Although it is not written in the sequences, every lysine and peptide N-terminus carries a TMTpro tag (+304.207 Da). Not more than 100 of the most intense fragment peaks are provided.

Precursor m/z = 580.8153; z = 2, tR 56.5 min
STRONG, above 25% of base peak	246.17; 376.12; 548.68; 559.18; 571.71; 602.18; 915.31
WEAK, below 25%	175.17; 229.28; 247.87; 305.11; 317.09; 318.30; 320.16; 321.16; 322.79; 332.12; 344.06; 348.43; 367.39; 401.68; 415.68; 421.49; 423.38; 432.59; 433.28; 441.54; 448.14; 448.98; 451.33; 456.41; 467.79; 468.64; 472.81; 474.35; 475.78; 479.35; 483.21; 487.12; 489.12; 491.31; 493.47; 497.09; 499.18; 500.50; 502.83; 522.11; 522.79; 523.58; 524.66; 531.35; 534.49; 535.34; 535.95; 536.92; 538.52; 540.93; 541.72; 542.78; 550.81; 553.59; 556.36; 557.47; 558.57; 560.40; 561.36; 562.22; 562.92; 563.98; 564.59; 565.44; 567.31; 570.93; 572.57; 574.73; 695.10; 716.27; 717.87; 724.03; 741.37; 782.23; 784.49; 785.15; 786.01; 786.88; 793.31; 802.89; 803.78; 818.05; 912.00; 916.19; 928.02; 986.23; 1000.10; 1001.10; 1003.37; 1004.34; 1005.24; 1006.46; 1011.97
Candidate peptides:
- APEPTDAR 0.75
Labelled peaks: 246.17 y(2); 344.06 y(3)-NH3; 376.12 b(1); 559.18 y(5); 571.71 precursor-H2O++; 602.18 b(3); 785.15 y(7); 786.01 y(7) iso1; 915.31 b(6); 916.19 b(6) iso1

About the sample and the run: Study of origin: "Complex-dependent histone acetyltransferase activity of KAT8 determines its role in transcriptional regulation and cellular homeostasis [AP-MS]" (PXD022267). The sample originates from Homo sapiens. Cleavage enzyme: trypsin. Fragmentation by CID; spectra measured on Orbitrap Fusion Lumos. Fragment tolerance: 0.5 m/z.